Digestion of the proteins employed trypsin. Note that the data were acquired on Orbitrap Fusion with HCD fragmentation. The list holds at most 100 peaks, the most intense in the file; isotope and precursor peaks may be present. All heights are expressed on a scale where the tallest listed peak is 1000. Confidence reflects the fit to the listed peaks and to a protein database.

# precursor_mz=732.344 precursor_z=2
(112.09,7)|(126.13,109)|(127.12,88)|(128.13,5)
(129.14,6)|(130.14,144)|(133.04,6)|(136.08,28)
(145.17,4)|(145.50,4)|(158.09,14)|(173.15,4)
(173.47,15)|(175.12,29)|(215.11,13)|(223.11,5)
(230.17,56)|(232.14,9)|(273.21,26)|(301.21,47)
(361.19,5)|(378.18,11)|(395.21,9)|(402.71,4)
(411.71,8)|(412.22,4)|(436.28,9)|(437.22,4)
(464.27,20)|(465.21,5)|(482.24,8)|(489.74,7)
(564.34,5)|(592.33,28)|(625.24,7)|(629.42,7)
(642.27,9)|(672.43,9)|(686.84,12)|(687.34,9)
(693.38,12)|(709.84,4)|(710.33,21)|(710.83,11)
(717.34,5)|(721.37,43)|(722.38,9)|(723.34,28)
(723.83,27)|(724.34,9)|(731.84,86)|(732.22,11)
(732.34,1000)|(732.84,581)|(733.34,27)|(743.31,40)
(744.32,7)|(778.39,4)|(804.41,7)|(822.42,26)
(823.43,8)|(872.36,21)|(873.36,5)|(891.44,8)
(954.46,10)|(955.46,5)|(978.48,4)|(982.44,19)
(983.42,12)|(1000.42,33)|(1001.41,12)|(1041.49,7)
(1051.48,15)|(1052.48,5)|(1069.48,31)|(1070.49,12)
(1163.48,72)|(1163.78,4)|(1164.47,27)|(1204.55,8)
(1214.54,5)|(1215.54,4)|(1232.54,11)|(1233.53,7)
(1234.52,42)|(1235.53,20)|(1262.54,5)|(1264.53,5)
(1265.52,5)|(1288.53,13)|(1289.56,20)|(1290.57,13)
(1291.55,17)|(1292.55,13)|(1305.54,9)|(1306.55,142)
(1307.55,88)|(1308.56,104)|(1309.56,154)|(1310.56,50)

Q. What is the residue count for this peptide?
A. The peptide is 10 residues long.

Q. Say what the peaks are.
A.
y1 +R 175.12
y2 +G 232.14
y3 +Y 395.21
y4 +S 482.24
y5 +C(+57.02) 642.27
y6 +T 743.31
y7 +E 872.36
y8 +Q 1000.42
y9 +Y 1163.48
b1 +(+229.16)-A 301.21
b2 +Y 464.27
b3 +Q 592.33
b4 +E 721.37
b5 +T 822.42
b6 +C(+57.02) 982.44
b7 +S 1069.48
b8 +Y 1232.54
b9 +G 1289.56
y1-NH3 158.09
y2-NH3 215.11
y3-NH3 378.18
y4-NH3 465.21
y5-NH3 625.24
b5-H2O 804.41
b7-H2O 1051.48
b8-H2O 1214.54
a1 273.21
a2 436.28
a3 564.34
a4 693.38
a6 954.46
a7 1041.49
a8 1204.55
prec-H2O^2 723.34
prec^2 732.34
immonium R-NH3 112.09
immonium C(cam) 133.04
immonium Y 136.08
intact tag 230.17
reporter 126.13
reporter 127.12
reporter 128.13
reporter 129.14
reporter 130.14
b4 iso1 722.38
prec-H2O^2 iso1 723.83
prec-H2O^2 iso2 724.34
prec^2 iso1 732.84
y6 iso1 744.32
b5 iso1 823.43
y7 iso1 873.36
b7 iso1 1070.49
y9 iso1 1164.47
b8-H2O iso1 1215.54
b8 iso1 1233.53
b9 iso1 1290.57

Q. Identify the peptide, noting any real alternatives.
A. (+229.16)-AYQETC(+57.02)SYGR 99%

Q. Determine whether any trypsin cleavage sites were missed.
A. There are none.

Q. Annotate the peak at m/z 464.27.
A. mz=464.27; ion=b2; description=the first 2 residues (AY), charge 1+

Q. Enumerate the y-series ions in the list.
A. y1, y2, y3, y4, y5, y6, y7, y8 and y9.